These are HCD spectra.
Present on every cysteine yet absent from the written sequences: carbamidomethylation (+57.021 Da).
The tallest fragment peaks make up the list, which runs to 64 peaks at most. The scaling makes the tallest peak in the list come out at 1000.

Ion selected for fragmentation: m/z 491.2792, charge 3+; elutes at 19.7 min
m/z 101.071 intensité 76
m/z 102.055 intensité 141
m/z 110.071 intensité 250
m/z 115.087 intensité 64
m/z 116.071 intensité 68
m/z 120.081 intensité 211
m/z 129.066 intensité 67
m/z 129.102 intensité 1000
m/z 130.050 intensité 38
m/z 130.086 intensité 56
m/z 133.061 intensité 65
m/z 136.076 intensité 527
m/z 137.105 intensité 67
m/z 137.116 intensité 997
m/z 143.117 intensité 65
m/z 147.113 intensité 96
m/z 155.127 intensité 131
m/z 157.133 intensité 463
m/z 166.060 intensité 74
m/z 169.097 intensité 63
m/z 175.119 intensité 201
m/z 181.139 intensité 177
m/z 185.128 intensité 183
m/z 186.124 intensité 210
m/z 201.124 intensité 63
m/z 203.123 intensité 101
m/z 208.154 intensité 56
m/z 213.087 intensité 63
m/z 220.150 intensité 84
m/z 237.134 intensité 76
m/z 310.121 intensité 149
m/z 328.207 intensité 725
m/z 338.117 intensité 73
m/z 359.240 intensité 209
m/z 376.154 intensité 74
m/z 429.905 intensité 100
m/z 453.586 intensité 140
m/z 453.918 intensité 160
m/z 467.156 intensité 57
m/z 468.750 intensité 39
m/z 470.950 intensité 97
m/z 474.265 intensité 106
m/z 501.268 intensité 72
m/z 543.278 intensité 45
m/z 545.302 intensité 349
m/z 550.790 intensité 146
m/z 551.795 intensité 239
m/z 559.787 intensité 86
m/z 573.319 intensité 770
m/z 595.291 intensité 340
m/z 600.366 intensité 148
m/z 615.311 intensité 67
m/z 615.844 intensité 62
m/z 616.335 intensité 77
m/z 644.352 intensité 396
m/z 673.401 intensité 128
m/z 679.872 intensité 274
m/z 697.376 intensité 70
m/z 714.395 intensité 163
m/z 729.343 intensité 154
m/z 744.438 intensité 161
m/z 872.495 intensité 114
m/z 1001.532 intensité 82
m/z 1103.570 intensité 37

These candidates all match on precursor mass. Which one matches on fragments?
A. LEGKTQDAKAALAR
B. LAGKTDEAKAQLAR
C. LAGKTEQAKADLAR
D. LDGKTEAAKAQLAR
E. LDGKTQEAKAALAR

Pick C, LAGKTEQAKADLAR.

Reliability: almost certain
Identified fragments:
101.071 Imm-Q
102.055 Imm-E
157.133 a2
175.119 y1
185.128 b2
359.240 y3
429.905 y12 3+
453.586 y13 3+
453.918 y13 3+ iso1
474.265 y4
501.268 y9 2+
543.278 y10-NH3 2+
545.302 y5
551.795 y10 2+
615.844 y11 2+
644.352 y12 2+
673.401 y6
679.872 y13 2+
744.438 y7
872.495 y8
1001.532 y9